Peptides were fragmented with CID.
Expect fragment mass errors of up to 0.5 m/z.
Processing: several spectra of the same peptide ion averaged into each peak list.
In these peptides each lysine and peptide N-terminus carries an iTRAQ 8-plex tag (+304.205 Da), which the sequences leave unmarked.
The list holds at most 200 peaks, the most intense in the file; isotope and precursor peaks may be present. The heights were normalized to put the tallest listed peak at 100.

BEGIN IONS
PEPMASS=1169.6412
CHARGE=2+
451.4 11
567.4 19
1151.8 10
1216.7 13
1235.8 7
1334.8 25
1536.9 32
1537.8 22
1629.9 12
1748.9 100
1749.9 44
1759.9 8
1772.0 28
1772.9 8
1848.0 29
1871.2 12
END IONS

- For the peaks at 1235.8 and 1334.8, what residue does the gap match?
  Spacing 99.0 -> valine (V), residue mass 99.1.

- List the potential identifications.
  1. WVPDSDVITQALEEK (0.99)

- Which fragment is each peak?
  - 451.4: y1
- 1216.7: b8
- 1235.8: y8
- 1334.8: y9
- 1536.9: y11
- 1537.8: y11 isotope
- 1629.9: b12
- 1748.9: y13
- 1749.9: y13 isotope
- 1848.0: y14